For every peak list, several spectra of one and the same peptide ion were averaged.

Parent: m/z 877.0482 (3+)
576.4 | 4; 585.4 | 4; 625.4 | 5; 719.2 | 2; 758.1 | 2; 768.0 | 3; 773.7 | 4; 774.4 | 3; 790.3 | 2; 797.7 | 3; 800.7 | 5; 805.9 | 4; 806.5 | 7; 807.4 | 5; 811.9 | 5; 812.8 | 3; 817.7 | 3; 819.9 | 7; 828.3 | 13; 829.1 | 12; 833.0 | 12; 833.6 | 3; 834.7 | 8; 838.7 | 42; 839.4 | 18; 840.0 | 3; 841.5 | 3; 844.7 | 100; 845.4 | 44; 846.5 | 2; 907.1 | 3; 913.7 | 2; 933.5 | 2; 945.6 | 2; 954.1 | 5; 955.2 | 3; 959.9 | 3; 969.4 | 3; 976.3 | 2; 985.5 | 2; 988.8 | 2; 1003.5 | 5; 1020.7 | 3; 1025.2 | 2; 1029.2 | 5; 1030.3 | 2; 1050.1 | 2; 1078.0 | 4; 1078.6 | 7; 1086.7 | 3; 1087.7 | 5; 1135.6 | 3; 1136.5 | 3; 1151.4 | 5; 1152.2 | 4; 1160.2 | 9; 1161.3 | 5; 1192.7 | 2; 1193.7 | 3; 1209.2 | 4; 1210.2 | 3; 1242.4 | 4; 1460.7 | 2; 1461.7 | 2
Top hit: VLFDSS[Phospho]SEREDDEKDGDHEIVK [45%]; VLFDSSS[Phospho]EREDDEKDGDHEIVK [40%]; VLFDS[Phospho]SSEREDDEKDGDHEIVK [10%]
Annotated peaks, assuming the first: 625.4 [y5]; 828.3 [b21+++]; 844.7 [p-H3PO4+++]; 954.1 [b17-H3PO4++]; 985.5 [y17-H3PO4++]; 1078.0 [y18++]; 1160.2 [y20-H3PO4++]; 1209.2 [y20++]; 1460.7 [b12]; 1461.7 [b12 M+1]

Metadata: Sample: Plasmodium falciparum. Fragmentation method: CID. MS2 resolution: low (0.5 m/z tolerance).